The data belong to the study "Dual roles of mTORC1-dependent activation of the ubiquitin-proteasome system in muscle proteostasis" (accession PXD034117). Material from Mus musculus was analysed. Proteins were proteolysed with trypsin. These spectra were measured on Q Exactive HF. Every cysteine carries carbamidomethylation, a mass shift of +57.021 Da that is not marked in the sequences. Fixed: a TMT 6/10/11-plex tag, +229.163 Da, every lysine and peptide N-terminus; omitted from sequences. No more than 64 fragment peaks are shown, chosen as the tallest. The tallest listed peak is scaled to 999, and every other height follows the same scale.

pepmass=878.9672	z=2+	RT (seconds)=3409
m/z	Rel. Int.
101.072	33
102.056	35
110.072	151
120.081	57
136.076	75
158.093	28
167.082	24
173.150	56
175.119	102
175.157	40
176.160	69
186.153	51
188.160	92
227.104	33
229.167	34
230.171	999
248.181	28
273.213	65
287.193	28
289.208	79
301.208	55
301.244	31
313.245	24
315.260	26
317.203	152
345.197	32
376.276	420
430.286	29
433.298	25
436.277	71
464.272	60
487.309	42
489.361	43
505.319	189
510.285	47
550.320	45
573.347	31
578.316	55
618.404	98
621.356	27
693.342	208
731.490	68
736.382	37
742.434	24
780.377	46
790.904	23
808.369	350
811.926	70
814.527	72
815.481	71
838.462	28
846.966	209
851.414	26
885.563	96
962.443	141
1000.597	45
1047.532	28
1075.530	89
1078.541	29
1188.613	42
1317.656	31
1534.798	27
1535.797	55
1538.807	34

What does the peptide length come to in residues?
Residue count: 11.

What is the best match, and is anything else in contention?
SFNDDAM(ox)LIEK
Confidence in the match: confident

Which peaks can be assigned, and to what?
Imm-E	102.056
Imm-F	120.081
cleaved tag	230.171
a1	289.208
b1	317.203
y1	376.276
a2	436.277
b2	464.272
y2-H2O	487.309
y2	505.319
a3	550.320
b3	578.316
y3	618.404
b4	693.342
y4	731.490
a5	780.377
b5	808.369
y5-CH4SO	814.527
precursor-CH4SO++	846.966
y6-CH4SO	885.563
b7-CH4SO	962.443
y7-CH4SO	1000.597
b8-CH4SO	1075.530
b9-CH4SO	1188.613
b10-CH4SO	1317.656

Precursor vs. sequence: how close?
A theoretical m/z of 878.9632 puts the error at +4.5 ppm.

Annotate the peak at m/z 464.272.
What appears at m/z 464.272 is b2, namely the first 2 residues (SF), charge 1+.